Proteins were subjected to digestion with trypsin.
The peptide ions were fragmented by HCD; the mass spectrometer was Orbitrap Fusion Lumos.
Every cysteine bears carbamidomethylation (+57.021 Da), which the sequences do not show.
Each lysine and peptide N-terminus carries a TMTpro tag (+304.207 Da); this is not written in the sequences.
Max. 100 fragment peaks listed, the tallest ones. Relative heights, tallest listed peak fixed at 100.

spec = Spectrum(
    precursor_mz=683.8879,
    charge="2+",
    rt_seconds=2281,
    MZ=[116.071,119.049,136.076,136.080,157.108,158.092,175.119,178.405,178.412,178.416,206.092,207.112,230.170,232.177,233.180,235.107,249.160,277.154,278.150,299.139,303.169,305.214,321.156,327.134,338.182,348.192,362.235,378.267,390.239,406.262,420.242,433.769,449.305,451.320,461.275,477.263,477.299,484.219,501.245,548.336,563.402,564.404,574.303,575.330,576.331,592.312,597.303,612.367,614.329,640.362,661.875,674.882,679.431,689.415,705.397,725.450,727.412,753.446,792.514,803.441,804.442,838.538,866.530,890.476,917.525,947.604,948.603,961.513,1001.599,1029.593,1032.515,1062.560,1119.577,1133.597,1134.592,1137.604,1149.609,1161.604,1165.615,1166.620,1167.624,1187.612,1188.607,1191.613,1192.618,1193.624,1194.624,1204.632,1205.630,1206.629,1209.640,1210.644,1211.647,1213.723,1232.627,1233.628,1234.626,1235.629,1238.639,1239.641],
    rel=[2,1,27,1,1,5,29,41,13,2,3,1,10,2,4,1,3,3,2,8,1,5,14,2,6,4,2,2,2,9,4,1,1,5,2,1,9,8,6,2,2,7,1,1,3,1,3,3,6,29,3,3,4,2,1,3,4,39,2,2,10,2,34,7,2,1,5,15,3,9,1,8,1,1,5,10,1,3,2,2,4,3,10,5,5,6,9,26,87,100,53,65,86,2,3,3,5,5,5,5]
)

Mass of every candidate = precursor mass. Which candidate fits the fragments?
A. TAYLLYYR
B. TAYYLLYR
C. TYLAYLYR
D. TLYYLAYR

A - TAYLLYYR. Ion types: b and y; matched: 13 for A, 10 for B, 7 for C and 5 for D.

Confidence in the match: 99%
Explained peaks:
imm. Y 136.08
y1-H2O 157.11
y1-NH3 158.09
y1 175.12
whole tag 305.21
y2-NH3 321.16
y2 338.18
int AYL 348.19
a1 378.27
int YLL 390.24
b1 406.26
a2 449.31
int AYLL 461.28
b2 477.30
y3-NH3 484.22
y3 501.25
y4-NH3 597.30
a3 612.37
y4 614.33
b3 640.36
parent-H2O++ 674.88
a4 725.45
y5 727.41
b4 753.45
a5 838.54
b5 866.53
y6 890.48
y7 961.51
a6 1001.60
b6 1029.59
Likely co-fragmented peptide: DGVLDLK (2+), giving y1 451.32, b2 477.26, y2 564.40, b3 576.33, y3 679.43, b4 689.42, y4 792.51, b5 804.44, b6 917.53, y6 948.60